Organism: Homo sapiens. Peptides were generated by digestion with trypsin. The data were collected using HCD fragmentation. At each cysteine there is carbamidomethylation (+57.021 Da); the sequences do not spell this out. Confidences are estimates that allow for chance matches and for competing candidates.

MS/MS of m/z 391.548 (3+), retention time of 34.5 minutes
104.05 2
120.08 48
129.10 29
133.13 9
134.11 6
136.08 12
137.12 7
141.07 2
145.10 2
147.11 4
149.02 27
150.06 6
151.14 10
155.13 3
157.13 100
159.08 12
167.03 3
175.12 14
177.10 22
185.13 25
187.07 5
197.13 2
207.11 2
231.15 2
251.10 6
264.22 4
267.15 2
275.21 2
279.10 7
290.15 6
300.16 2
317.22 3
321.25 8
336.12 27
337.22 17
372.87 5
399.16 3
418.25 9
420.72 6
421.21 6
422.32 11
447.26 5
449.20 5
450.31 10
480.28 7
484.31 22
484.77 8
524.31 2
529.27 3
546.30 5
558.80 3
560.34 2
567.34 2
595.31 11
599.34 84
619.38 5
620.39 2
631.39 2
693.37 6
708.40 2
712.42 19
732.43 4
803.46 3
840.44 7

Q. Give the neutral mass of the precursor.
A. Subtract 1.00728 from the m/z and multiply the result by 3: 1171.622 Da.

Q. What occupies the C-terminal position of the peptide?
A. Arginine (R).

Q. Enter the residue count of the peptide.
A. Number of residues: 9.

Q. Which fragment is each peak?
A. y1 +R (175.12); y2 +D (290.15); y3 +K (418.25); y4 +Q (546.30); y5 +F (693.37); y6 +F (840.44); y6++ (420.72); y7++ +K (484.77); y4-NH3 (529.27); a2 (177.10); imm. F (120.08)

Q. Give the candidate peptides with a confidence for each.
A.
* GFKFFQKDR: 0.99